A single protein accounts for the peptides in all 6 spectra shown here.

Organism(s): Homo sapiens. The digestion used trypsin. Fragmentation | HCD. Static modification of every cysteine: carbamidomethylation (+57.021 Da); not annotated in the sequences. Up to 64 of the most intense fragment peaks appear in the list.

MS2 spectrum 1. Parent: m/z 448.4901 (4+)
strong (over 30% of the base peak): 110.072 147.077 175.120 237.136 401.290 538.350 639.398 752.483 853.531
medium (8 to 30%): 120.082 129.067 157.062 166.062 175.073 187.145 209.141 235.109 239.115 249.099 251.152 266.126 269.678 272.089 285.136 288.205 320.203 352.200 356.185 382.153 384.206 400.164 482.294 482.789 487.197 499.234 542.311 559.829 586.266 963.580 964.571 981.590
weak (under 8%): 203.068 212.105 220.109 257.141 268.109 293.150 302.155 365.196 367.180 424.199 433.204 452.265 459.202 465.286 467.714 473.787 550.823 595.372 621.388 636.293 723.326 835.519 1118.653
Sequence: SSDFHVHQTITHLLR (prob. 99%)
Annotated peaks: 110.072 imm. H; 120.082 imm. F; 147.077 a2; 157.062 b2-H2O; 175.073 b2; 175.120 y1; 203.068 int(SD); 209.141 int(HV-CO); 237.136 int(HV); 239.115 int(TH); 251.152 int(HL); 257.141 int(FH-CO); 266.126 int(HQ); 269.678 y4^2; 272.089 b3-H2O; 285.136 int(FH); 288.205 y2; 320.203 y5^2; 352.200 int(ITH); 365.196 int(VHQ); 384.206 int(FHV); 400.164 int(DFH); 401.290 y3; 452.265 y11^3; 465.286 int(ITHL); 482.294 y8-H2O^2; 482.789 y8-NH3^2; 487.197 int(SDFH); 499.234 int(DFHV); 538.350 y4; 550.823 y9-H2O^2; 559.829 y9^2; 621.388 y5-H2O; 639.398 y5; 752.483 y6; 835.519 y7-H2O; 853.531 y7; 963.580 y8-H2O; 964.571 y8-NH3; 981.590 y8; 1118.653 y9

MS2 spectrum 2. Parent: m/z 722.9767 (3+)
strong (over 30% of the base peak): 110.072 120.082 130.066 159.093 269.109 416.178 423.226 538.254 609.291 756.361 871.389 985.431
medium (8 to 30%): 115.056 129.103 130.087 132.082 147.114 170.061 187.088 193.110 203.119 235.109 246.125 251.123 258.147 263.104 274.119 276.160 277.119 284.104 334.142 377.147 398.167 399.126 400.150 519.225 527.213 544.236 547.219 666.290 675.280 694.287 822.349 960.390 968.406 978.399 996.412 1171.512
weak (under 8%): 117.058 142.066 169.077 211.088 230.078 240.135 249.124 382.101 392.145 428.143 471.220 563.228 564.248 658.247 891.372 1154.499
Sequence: FMHMFQSSWNDFADFEK (prob. 99%)
Annotated peaks: 110.072 imm. H; 120.082 imm. F; 129.103 y1-H2O; 130.087 y1-NH3; 147.114 y1; 159.093 imm. W; 230.078 int(ND); 235.109 int(DF-CO); 246.125 int(SW-CO); 249.124 int(FE-CO); 251.123 a2; 258.147 y2-H2O; 263.104 int(DF); 269.109 int(MH); 274.119 int(SW); 276.160 y2; 277.119 int(FE); 334.142 int(DFA); 377.147 int(NDF); 392.145 int(DFE); 398.167 b3-H2O; 400.150 int(MHM); 416.178 b3; 423.226 y3; 519.225 a4; 538.254 y4; 544.236 int(HMFQ); 547.219 b4; 563.228 int(WNDF); 609.291 y5; 666.290 a5; 694.287 b5; 756.361 y6; 822.349 b6; 871.389 y7; 891.372 b7-H2O; 968.406 y8-NH3; 978.399 b8-H2O; 985.431 y8; 996.412 b8; 1171.512 y9

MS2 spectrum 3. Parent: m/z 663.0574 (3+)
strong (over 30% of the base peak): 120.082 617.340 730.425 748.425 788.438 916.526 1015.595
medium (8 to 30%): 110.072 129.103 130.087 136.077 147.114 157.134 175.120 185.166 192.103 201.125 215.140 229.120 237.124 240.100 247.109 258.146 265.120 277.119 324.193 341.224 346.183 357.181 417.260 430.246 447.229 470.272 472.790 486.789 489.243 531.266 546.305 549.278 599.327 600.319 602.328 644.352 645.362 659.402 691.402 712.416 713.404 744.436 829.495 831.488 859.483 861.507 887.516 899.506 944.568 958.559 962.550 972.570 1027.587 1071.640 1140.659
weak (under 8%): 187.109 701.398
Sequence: FRKNLEAIVSVIAERNK (prob. 99%)
Annotated peaks: 120.082 imm. F; 129.103 y1-H2O; 130.087 y1-NH3; 147.114 y1; 187.109 int(VS); 357.181 int(NLE); 417.260 y3; 430.246 b7^2; 470.272 int(IAER); 486.789 b8^2; 546.305 y4; 599.327 y5-H2O; 600.319 y5-NH3; 617.340 y5; 659.402 b5; 712.416 y6-H2O; 713.404 y6-NH3; 730.425 y6; 788.438 b6; 829.495 y7; 831.488 a7; 859.483 b7; 899.506 y8-NH3; 916.526 y8; 944.568 a8; 972.570 b8; 1015.595 y9; 1071.640 b9; 1140.659 b10-H2O

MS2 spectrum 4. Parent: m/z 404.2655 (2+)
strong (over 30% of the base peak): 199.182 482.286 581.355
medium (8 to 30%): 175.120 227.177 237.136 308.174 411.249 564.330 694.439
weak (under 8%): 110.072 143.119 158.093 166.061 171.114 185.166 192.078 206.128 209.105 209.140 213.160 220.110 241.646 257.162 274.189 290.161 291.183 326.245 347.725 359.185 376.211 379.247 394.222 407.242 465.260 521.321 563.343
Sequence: LLVAHVR (prob. 99%)
Annotated peaks: 110.072 imm. H; 143.119 int(VA-CO); 158.093 y1-NH3; 171.114 int(VA); 175.120 y1; 185.166 int(LV-CO); 199.182 a2; 209.105 int(AH); 209.140 int(HV-CO); 213.160 int(LV); 227.177 b2; 237.136 int(HV); 241.646 y4^2; 257.162 y2-NH3; 274.189 y2; 291.183 y5^2; 308.174 int(VAH); 326.245 b3; 347.725 y6^2; 394.222 y3-NH3; 407.242 int(VAHV); 411.249 y3; 465.260 y4-NH3; 482.286 y4; 564.330 y5-NH3; 581.355 y5; 694.439 y6

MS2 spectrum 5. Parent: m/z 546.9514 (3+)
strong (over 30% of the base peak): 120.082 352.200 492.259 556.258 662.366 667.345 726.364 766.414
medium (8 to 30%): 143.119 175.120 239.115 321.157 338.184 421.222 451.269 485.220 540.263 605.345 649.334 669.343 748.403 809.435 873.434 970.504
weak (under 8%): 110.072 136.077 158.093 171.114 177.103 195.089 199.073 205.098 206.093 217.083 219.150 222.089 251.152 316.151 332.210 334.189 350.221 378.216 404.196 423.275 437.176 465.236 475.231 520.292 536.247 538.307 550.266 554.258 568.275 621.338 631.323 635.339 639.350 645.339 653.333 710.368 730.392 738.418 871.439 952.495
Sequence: THLVSEVFGIAM(+15.99)YR (prob. 99%)
Annotated peaks: 110.072 imm. H; 120.082 imm. F; 136.077 imm. Y; 143.119 int(GI-CO); 158.093 y1-NH3; 171.114 int(GI); 175.120 y1; 177.103 int(FG-CO); 199.073 int(SE-H2O); 205.098 int(FG); 217.083 int(SE); 239.115 b2; 251.152 int(HL); 316.151 int(VSE); 321.157 y2-NH3; 334.189 b3-H2O; 338.184 y2; 350.221 int(HLV); 352.200 b3; 421.222 y3-CH4SO; 423.275 a4; 451.269 b4; 485.220 y3; 492.259 y4-CH4SO; 520.292 b5-H2O; 556.258 y4; 605.345 y5-CH4SO; 639.350 a6; 649.334 b6-H2O; 662.366 y6-CH4SO; 667.345 b6; 669.343 y5; 726.364 y6; 738.418 a7; 748.403 b7-H2O; 766.414 b7; 809.435 y7-CH4SO; 873.434 y7; 952.495 b9-H2O; 970.504 b9

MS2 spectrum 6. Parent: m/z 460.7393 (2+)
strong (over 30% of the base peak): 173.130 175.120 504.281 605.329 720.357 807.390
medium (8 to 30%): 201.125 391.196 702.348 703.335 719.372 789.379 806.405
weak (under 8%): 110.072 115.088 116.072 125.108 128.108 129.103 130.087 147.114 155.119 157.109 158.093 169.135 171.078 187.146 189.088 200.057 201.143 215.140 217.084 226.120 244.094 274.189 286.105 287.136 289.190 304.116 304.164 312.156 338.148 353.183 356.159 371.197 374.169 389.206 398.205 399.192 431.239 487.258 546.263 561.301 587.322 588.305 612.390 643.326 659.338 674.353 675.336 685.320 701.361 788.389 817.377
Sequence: ISN(+0.98)TISER (prob. 98%)
Annotated peaks: 157.109 y1-H2O; 158.093 y1-NH3; 173.130 a2; 175.120 y1; 187.146 int(TI-CO); 189.088 int(N(+0.98)T-CO); 201.125 b2; 215.140 int(TI); 217.084 int(N(+0.98)T); 286.105 int(SN(+0.98)T-H2O); 287.136 y2-NH3; 304.116 int(SN(+0.98)T); 304.164 y2; 374.169 y3-NH3; 391.196 y3; 399.192 b4-H2O; 487.258 y4-NH3; 504.281 y4; 587.322 y5-H2O; 588.305 y5-NH3; 605.329 y5; 702.348 y6-H2O; 703.335 y6-NH3; 720.357 y6; 789.379 y7-H2O; 807.390 y7

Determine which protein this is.
Polyunsaturated fatty acid 5-lipoxygenase (ALOX5, P09917).

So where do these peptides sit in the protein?
FMHMFQSSWNDFADFEK (194-210), ISNTISER (215-222), SSDFHVHQTITHLLR (357-371), THLVSEVFGIAMYR (372-385), LLVAHVR (396-402), FRKNLEAIVSVIAERNK (638-654).

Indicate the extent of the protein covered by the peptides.
A total of 78 of 674 residues (12%).